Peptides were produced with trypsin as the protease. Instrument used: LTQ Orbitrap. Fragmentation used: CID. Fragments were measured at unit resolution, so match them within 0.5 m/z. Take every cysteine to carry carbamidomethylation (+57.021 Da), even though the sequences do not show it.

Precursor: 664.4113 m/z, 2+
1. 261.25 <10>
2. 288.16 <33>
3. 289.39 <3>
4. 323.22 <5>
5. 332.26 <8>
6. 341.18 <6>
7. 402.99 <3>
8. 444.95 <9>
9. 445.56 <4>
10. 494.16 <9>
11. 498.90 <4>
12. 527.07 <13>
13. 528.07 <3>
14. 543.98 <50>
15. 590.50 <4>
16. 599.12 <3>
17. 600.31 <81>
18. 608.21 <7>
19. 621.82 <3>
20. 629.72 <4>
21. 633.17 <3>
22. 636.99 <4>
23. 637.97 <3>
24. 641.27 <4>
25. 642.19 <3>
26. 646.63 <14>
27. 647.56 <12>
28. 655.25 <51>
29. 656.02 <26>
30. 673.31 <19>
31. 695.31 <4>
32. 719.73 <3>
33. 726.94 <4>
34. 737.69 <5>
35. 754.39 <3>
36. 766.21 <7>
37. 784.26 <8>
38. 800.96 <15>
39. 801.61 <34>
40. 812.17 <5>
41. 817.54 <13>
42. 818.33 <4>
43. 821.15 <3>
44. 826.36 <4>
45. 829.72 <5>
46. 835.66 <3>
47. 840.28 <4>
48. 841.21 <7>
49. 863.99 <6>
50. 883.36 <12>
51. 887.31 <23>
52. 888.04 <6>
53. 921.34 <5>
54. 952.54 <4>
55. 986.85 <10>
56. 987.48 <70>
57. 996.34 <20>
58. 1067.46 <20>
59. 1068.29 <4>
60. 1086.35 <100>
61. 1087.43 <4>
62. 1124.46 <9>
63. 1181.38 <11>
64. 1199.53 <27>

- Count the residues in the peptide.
  12 residues long.

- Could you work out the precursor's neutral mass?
  1326.808 Da [(m/z − 1.00728) × 2].

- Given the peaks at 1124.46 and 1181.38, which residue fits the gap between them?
  Gap of 56.92 observed, consistent with residue mass 57.02 for glycine (G).

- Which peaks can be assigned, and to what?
  y10: 1086.35
y11++: 600.31
y9: 987.48
y6: 543.98
y8: 801.61
y11: 1199.53
b8: 996.34
b9: 1067.46
y7: 673.31
b4: 527.07
b7: 883.36
b11: 1181.38
y3: 261.25
y5: 444.95
y9++: 494.16
b10: 1124.46
b6-H2O: 766.21
b3: 341.18
b3-H2O: 323.22
y10 isotope: 1087.43
b4 isotope: 528.07

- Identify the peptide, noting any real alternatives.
  - KIVWKEVLAGGK (0.99)

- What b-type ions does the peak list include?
  b3, b4, b7, b8, b9, b10 and b11.

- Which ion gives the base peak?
  The peak at m/z 1086.35 belongs to y10, i.e. the last 10 residues (VWKEVLAGGK), charge 1+.

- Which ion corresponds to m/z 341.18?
  The m/z 341.18 peak is b3, meaning the first 3 residues (KIV), charge 1+.

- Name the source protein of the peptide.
  Isocitrate dehydrogenase [NADP] (C8U37_101225, A0A2T5IRE4), residues 55 to 66.